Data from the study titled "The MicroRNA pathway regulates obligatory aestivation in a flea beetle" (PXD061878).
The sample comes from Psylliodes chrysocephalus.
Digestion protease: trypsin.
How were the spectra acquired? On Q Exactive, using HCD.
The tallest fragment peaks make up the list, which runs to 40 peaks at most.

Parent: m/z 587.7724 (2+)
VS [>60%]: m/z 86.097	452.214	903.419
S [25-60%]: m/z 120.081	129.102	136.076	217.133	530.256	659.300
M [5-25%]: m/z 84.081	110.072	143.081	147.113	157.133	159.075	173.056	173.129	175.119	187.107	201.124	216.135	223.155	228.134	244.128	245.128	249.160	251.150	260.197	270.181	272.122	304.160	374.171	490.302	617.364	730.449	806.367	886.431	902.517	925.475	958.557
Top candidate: DGVPFEPEER
Confidence: 0.99
Mods: none; Elemental formula: C51H75N13O19; Intensity explained: 48%; Bond coverage: 7 of 9; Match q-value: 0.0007; Organism: Psylliodes chrysocephalus; Precursor neutral mass: 1173.530 Da; Residues the ladder does not order: D1-G2, P7-E8
Peak annotations: 175.12 -> y_1; 304.16 -> y_2; 530.26 -> y_4; 659.30 -> y_5; 806.37 -> y_6; 903.42 -> y_7; 452.21 -> y_7++; 173.06 -> b_2; 272.12 -> b_3; 244.13 -> a_3; 217.13 -> int PF-CO; 245.13 -> int PF; 374.17 -> int PFE; 120.08 -> F immonium